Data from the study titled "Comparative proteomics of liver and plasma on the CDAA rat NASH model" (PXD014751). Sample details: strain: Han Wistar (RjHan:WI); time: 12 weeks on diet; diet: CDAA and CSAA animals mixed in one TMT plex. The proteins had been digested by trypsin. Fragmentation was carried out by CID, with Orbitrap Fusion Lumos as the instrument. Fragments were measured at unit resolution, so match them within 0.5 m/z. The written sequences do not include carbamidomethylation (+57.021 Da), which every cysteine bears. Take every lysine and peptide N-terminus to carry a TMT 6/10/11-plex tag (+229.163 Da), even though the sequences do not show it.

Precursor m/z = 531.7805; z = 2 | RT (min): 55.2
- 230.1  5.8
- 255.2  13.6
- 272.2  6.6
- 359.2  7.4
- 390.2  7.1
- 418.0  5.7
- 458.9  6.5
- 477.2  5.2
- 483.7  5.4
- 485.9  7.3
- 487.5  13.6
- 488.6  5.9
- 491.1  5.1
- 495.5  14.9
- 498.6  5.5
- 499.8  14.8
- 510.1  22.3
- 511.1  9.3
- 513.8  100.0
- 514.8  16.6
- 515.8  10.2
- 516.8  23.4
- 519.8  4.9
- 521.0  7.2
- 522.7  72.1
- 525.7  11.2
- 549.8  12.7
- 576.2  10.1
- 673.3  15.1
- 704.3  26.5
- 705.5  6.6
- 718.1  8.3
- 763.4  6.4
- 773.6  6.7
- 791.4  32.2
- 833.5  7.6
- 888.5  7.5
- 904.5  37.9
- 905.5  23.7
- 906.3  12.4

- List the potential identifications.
  CSVQSPR [0.99]

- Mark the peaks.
  * 255.2 = y(2)-NH3
* 272.2 = y(2)
* 359.2 = y(3)
* 390.2 = b(1)
* 477.2 = b(2)
* 487.5 = y(4)
* 488.6 = y(4) 13C
* 522.7 = prec-H2O++
* 576.2 = b(3)
* 673.3 = y(6)
* 704.3 = b(4)
* 705.5 = b(4) 13C
* 763.4 = a(5)
* 791.4 = b(5)
* 888.5 = b(6)

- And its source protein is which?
  Thiol S-methyltransferase TMT1B (Tmt1b, Q562C4), residues 148 to 154.